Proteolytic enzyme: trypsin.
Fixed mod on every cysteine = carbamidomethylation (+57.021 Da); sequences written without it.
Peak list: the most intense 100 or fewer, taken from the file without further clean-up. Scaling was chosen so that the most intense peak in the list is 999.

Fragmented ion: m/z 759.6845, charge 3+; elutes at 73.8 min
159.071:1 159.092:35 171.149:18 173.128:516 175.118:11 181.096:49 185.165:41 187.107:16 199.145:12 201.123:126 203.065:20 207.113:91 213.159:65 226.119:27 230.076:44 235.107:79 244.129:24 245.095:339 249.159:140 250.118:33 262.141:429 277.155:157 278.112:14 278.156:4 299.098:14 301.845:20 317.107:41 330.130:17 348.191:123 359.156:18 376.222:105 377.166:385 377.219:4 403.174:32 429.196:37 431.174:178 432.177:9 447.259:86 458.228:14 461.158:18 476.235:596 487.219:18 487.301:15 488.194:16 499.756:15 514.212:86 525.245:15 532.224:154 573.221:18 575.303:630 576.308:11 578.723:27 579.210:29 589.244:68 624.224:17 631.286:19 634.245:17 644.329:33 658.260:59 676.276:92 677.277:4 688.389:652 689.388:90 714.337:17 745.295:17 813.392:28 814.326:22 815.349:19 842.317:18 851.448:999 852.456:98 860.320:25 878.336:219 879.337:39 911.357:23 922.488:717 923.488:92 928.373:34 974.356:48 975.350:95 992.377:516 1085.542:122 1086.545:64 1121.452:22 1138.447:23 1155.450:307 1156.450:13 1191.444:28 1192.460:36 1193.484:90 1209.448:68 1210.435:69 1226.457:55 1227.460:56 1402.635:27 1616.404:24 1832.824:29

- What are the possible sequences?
  SIPM(+15.99)WTGSSDNYAYLVVDDK
Confidence in the match: 0.99
Not ruled out: n/a

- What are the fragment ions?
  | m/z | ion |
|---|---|
| 159.09 | immonium W |
| 171.15 | internal VV-CO |
| 173.13 | a(2) |
| 185.17 | internal LV-CO |
| 199.15 | internal VV |
| 201.12 | b(2) |
| 203.07 | internal SD |
| 207.11 | internal YA-CO |
| 213.16 | internal LV |
| 230.08 | internal DN |
| 235.11 | internal YA |
| 244.13 | y(2)-H2O |
| 245.10 | internal PM(+15.99) |
| 249.16 | internal YL-CO |
| 250.12 | internal NY-CO |
| 262.14 | y(2) |
| 277.16 | internal YL |
| 278.11 | internal NY |
| 278.16 | internal YL iso1 |
| 299.10 | internal SDN-H2O |
| 317.11 | internal SDN |
| 330.13 | internal VDD |
| 348.19 | internal AYL |
| 359.16 | y(3)-H2O |
| 376.22 | internal YLV |
| 377.17 | y(3) |
| 429.20 | internal VVDD |
| 431.17 | internal PM(+15.99)W |
| 432.18 | internal PM(+15.99)W iso1 |
| 447.26 | internal AYLV |
| 458.23 | y(4)-H2O |
| 476.24 | y(4) |
| 532.22 | internal PM(+15.99)WT |
| 575.30 | y(5) |
| 576.31 | y(5) iso1 |
| 589.24 | internal PM(+15.99)WTG |
| 631.29 | b(5) |
| 676.28 | internal PM(+15.99)WTGS |
| 677.28 | internal PM(+15.99)WTGS iso1 |
| 688.39 | y(6) |
| 689.39 | y(6) iso1 |
| 714.34 | b(6)-H2O |
| 851.45 | y(7) |
| 852.46 | y(7) iso1 |
| 922.49 | y(8) |
| 923.49 | y(8) iso1 |
| 1085.54 | y(9) |
| 1086.55 | y(9) iso1 |
| 1832.82 | y(16) |

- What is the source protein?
  hydroxyacylglutathione hydrolase (SMACR_02597, A0A8S9A722), residues 30 to 49.